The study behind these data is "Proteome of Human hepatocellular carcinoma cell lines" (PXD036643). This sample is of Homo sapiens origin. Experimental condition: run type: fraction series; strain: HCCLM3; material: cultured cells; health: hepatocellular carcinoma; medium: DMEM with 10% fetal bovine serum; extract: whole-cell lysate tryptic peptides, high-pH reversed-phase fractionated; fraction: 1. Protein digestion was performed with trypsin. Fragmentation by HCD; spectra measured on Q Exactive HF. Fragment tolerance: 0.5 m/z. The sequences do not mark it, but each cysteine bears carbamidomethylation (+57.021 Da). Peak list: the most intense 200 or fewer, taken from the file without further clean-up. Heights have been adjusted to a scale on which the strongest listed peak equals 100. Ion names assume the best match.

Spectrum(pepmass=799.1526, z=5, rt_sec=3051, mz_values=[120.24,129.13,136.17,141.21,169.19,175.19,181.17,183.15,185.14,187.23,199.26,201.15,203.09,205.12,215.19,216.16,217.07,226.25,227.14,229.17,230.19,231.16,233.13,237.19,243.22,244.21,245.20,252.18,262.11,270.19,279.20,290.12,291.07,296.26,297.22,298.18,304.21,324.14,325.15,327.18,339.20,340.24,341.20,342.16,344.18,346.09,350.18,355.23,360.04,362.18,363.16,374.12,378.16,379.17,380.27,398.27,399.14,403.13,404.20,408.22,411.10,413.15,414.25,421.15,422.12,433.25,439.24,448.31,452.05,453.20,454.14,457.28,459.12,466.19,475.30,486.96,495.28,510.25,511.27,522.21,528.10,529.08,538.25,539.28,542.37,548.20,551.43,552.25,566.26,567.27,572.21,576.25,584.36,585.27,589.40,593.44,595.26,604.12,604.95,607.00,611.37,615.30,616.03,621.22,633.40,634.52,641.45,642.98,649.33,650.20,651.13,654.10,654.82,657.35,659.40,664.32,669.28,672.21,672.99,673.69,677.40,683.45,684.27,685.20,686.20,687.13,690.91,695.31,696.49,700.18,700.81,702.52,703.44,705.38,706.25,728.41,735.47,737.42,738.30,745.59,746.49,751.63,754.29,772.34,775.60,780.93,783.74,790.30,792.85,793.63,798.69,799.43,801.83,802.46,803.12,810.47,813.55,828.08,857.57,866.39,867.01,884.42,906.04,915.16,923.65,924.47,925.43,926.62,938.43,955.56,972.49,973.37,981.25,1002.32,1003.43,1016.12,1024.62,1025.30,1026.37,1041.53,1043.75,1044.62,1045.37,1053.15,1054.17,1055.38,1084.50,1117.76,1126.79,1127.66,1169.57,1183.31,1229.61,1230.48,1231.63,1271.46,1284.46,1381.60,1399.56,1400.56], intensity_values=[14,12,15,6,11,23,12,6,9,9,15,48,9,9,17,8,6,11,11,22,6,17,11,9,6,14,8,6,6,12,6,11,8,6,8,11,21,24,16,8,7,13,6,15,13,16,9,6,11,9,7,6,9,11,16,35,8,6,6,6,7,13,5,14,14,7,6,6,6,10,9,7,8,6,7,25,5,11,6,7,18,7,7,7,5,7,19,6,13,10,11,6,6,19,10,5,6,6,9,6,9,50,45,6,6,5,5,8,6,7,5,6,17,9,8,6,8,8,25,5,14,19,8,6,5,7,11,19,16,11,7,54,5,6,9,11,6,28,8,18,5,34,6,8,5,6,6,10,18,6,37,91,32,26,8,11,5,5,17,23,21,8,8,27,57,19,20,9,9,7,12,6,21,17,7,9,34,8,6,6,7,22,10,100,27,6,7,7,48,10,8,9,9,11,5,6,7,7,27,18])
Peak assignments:
- y1, 175.19
- y2, 304.21
- y3, 433.25
- y4, 589.40
- y5, 702.52
- y8, 972.49
- y10, 1229.61
- y10++, 615.30
- y13++, 801.83
- y15++, 923.65
- y17++, 1024.62
- y18++, 1053.15
- y19++, 1126.79
- y19+++, 751.63
- y20++, 1183.31
- b2, 226.25
- b3, 297.22
- b4, 398.27
- b5, 495.28
- b6, 566.26
- b7, 695.31
- b8, 810.47
- b9, 925.43
- b11, 1169.57
- b11++, 585.27
- b12, 1284.46
- b13, 1399.56
- b4-H2O, 380.27
- Imm-F, 120.24
- b4 13C, 399.14
- y5 13C, 703.44
- b9 13C, 926.62
- y8 13C, 973.37
- b13 13C, 1400.56
Assignment: KPATPAEDDEDDDIDLFGSDNEEEDKEAAQLREER
Probability correct: 0.99
Modifications: none; Theoretical neutral mass: 3990.7363 Da; Precursor error: -2.4 ppm; Share of listed intensity explained: 29%; Source protein: Elongation factor 1-delta (EEF1D, P29692); Protein positions: 144-178; Precursor neutral mass: 3990.727 Da; Order not shown by the fragments: K1-P2, E10-D11, I14-D15, S19-D20, N21-E22, E23-D25, K26-E27, A28-Q30